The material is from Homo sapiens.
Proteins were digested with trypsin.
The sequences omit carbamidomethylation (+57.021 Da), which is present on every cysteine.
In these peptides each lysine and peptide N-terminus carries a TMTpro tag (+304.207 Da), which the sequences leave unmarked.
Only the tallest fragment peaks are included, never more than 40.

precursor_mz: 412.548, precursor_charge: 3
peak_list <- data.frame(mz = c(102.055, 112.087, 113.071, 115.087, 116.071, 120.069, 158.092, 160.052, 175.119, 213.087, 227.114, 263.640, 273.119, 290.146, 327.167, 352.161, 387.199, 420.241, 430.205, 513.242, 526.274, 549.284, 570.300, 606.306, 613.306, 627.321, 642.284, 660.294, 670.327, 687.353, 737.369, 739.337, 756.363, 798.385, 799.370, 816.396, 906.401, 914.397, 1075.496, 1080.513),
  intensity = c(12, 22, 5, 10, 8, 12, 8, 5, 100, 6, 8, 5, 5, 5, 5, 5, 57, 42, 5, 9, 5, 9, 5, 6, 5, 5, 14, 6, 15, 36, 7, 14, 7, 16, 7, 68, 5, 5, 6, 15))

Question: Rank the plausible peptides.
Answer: DEGSRPDR
ID confidence: secure, 99%

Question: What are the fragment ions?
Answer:
175.119: y1
816.396: y7
387.199: y3
420.241: b1
687.353: y6
112.087: immonium R-NH3
798.385: y7-H2O
670.327: y6-NH3
102.055: immonium E
549.284: b2
158.092: y1-NH3
799.370: y7-NH3
606.306: b3
213.087: internal-PD
273.119: y2-NH3
290.146: y2
613.306: y5-NH3
430.205: internal-EGSR
263.640: y4-NH3 2+
526.274: y4-NH3

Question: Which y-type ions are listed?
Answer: y1, y2, y3, y6 and y7.

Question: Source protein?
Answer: Aspartate--tRNA ligase, mitochondrial (DARS2, Q6PI48), residues 267 to 274.

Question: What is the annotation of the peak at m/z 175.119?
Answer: The m/z 175.119 peak is y1, meaning the last residue (R), charge 1+.

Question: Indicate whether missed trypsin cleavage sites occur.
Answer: No missed cleavages.